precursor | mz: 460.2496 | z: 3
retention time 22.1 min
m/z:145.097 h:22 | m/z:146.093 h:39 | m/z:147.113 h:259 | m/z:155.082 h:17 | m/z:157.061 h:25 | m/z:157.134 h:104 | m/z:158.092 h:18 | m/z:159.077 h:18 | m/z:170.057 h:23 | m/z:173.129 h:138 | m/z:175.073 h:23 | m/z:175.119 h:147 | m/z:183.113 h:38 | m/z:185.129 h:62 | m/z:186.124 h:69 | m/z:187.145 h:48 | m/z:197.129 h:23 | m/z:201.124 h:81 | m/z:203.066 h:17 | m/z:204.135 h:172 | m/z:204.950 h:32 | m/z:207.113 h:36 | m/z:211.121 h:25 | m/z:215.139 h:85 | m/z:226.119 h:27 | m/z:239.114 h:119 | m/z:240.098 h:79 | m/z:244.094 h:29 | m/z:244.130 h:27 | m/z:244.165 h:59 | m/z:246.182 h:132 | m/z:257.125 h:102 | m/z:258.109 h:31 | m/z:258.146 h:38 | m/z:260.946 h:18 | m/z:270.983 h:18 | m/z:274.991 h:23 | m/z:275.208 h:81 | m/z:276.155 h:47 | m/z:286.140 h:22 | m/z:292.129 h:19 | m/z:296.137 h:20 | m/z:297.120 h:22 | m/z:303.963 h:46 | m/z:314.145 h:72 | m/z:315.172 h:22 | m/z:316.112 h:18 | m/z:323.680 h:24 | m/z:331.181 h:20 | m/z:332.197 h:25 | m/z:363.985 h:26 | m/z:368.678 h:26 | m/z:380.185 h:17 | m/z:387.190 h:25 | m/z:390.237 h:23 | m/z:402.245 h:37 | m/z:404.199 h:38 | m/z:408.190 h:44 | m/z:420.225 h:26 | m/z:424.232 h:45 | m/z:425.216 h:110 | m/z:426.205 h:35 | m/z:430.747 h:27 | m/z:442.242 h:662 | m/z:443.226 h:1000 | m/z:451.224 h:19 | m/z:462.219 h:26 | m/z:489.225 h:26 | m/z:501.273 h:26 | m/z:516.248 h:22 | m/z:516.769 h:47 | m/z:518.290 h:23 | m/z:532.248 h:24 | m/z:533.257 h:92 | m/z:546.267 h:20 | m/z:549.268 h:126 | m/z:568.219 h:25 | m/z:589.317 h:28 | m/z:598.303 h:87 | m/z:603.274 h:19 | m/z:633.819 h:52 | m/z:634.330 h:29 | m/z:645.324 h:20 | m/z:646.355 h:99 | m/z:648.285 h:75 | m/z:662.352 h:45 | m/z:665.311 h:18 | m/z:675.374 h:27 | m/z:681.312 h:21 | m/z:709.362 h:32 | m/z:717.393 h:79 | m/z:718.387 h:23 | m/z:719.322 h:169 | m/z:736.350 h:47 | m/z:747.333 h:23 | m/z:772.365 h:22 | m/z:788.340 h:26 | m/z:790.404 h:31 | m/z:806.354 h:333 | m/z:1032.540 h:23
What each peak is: y1 +R 175.12, y4 +TEL 518.29, y6 +SG 662.35, b6 646.36, b7 +A 717.39, y1-NH3 158.09, y4-NH3 501.27, y6-NH3 645.32
Peptide candidates:
  VVLGYNASGTELR (confidence 90%)
Elemental formula: C60H99N17O20
Mass error: +1.3 ppm
Intensity explained: 7%
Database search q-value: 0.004
Looks chimeric with: ISADGAEEK (2+, m/z 460.22): y1 147.11, b2 201.12, y2 276.16, b4 387.19, y5 533.26, y6 648.29, y7 719.32, y8 806.35

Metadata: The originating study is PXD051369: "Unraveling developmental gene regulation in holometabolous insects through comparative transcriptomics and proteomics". Sample organism: Bombyx mori. Experimental condition: material: whole animal; time: pupa, day 3 post-pupation; stage: pupa. Proteins were cut into peptides with trypsin. The instrument was Orbitrap Exploris 480, and the fragmentation method was HCD.